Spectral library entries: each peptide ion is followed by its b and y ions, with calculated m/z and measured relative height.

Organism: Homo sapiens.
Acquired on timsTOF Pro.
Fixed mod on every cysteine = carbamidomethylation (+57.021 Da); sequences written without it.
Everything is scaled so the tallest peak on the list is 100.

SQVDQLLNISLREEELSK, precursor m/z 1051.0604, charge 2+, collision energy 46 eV
216.098 86 b2
315.166 46 b3
347.229 49 y3
430.193 100 b4
476.271 66 y4
558.252 37 b5
605.314 46 y5
671.336 50 b6
734.357 20 y6
784.420 21 b7
898.463 10 b8
1003.542 44 y8
1011.547 10 b9
1090.574 9 y9
1203.658 25 y10
1317.701 46 y11
1430.785 18 y12

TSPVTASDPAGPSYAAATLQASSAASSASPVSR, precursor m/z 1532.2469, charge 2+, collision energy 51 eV
458.272 58 y4
545.304 56 y5
616.341 79 y6
644.325 100 b7
703.373 77 y7
759.352 40 b8
790.405 62 y8
861.442 45 y9
932.480 31 y10
984.463 27 b11
1106.544 45 y12
1418.723 41 y15
1544.723 37 b17

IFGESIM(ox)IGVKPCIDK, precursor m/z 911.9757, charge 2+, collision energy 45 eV
261.160 31 b2
262.140 26 y2
318.181 30 b3
375.224 36 y3
447.224 25 b4
534.256 32 b5
535.254 14 y4
632.307 100 y5
647.340 29 b6
760.402 98 y6
794.375 26 b7
859.471 31 y7
907.459 6 b8
916.492 45 y8
964.481 31 b9
1029.576 43 y9
1063.549 49 b10
1176.612 13 y10
1289.696 5 y11
1376.728 12 y12
1562.792 6 y14

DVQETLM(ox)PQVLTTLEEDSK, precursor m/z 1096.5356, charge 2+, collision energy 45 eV
343.161 100 b3
349.172 49 y3
472.204 55 b4
573.251 31 b5
607.257 36 y5
686.336 37 b6
720.341 63 y6
821.389 9 y7
833.371 46 b7
922.436 9 y8
1035.521 11 y9
1134.589 28 y10
1262.647 61 y11
1270.635 25 b11
1359.700 53 y12

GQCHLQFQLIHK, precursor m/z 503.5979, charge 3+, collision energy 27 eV
284.172 51 y2
397.256 34 y3
436.198 100 b7^2
457.266 28 y7^2
483.177 57 b4
510.340 35 y4
556.769 56 b9^2
582.338 70 y9^2
596.261 51 b5
613.311 49 b10^2
638.398 19 y5
662.353 58 y10^2
724.320 7 b6
785.467 48 y6
871.388 31 b7
913.525 72 y7
1026.609 15 y8
1112.531 15 b9

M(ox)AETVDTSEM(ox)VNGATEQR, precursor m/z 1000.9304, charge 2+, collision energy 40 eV
219.080 45 b2
303.178 38 y2
348.122 41 b3
432.220 100 y3
449.170 27 b4
533.268 79 y4
548.238 13 b5
604.305 37 y5
661.326 24 y6
663.265 31 b6
764.313 40 b7
775.369 7 y7
851.345 19 b8
874.438 14 y8
980.388 27 b9
1021.473 15 y9
1127.423 13 b10
1226.492 8 b11
1340.534 27 b12
1397.556 13 b13

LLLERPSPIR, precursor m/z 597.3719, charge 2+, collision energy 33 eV
227.175 25 b2
288.203 31 y2
340.259 4 b3
385.256 27 y3
472.288 8 y4
569.341 100 y5
625.403 26 b5
722.456 22 b6
725.442 5 y6
809.488 16 b7
854.484 13 y7
906.541 8 b8
967.568 3 y8
1019.625 18 b9

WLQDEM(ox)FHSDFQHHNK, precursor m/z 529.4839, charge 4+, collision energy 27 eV
261.156 100 y2
398.215 60 y3
405.704 99 y6^2
506.733 87 y8^2
535.274 69 y4
575.263 66 y9^2
648.797 73 y10^2
663.332 26 y5
786.836 56 y12^2
844.350 67 y13^2
1012.460 25 y8
1149.518 54 y9

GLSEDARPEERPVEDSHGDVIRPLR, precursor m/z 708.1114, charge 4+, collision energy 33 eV
377.258 67 y6^2
463.283 27 y8^2
502.214 17 b5
573.251 7 b6
575.328 100 y10^2
620.799 48 b11^2
632.841 58 y11^2
669.326 32 b12^2
729.353 17 b7
753.509 29 y6
783.381 27 b14^2
795.423 7 y14^2
840.895 35 b15^2
884.411 43 b16^2
955.448 26 b9
1038.964 21 b19^2

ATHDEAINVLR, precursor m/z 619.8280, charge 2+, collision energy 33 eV
288.203 66 y2
310.151 53 b3
387.271 28 y3
501.314 100 y4
554.221 72 b5
614.398 70 y5
685.436 18 y6
738.342 28 b7
814.478 54 y7
852.385 68 b8
929.505 80 y8
1066.564 14 y9

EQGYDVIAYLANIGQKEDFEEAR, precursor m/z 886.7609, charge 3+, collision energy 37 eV
246.156 77 y2
258.108 73 b2
315.130 50 b3
478.193 27 b4
504.241 37 y4
593.220 33 b5
604.781 50 y10^2
651.310 72 y5
692.289 58 b6
718.344 100 y12^2
753.863 27 y13^2
766.337 45 y6
805.373 44 b7
810.405 70 y14^2
876.410 47 b8
891.936 50 y15^2
895.379 29 y7
927.455 54 y16^2
983.997 56 y17^2
1023.474 40 y8
1033.531 20 y18^2
1039.473 31 b9
1091.045 79 y19^2
1151.533 37 y9
1172.576 47 y20^2
1201.087 38 y21^2
1208.554 26 y10
1321.638 44 y11
1506.718 18 y13

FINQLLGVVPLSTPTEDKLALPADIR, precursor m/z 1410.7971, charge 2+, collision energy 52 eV
288.203 100 y2
503.261 65 b4
571.320 40 y5
616.345 71 b5
684.404 12 y6
729.429 66 b6
755.441 62 y7
868.525 38 y8
885.519 41 b8
984.588 66 b9
996.620 61 y9
1194.724 59 b11
1539.838 17 y14
1626.870 40 y15